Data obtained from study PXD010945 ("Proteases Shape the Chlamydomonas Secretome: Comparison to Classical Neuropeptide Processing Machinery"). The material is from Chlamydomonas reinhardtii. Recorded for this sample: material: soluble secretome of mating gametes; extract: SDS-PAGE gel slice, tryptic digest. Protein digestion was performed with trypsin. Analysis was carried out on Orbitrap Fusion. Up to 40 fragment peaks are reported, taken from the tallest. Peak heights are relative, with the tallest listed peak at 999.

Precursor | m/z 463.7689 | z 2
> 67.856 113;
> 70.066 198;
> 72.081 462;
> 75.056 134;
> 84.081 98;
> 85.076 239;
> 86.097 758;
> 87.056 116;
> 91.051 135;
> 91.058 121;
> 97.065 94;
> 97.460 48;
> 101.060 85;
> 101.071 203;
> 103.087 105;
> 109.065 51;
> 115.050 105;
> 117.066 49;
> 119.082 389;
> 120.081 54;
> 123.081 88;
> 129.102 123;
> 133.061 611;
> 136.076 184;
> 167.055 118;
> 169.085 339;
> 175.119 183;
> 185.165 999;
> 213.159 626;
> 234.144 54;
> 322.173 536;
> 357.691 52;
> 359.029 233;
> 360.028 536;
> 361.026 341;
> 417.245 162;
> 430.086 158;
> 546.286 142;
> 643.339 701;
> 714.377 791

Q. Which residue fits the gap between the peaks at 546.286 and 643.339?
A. The residue mass of proline (P) is 97.053, which matches the gap of 97.053.

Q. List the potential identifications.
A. {"VIAPEIER": "firm"}

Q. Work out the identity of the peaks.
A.
70.066	imm(P)
72.081	imm(V)
86.097	imm(L/I)
175.119	y1
185.165	a2
213.159	b2
322.173	y5(2+)
357.691	y6(2+)
417.245	y3
546.286	y4
643.339	y5
714.377	y6

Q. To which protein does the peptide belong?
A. Thioredoxin f1 (TRXf1, Q84XR8), residues 100 to 107.

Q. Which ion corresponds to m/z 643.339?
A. At m/z 643.339: y5, corresponding to the last 5 residues (PEIER), charge 1+.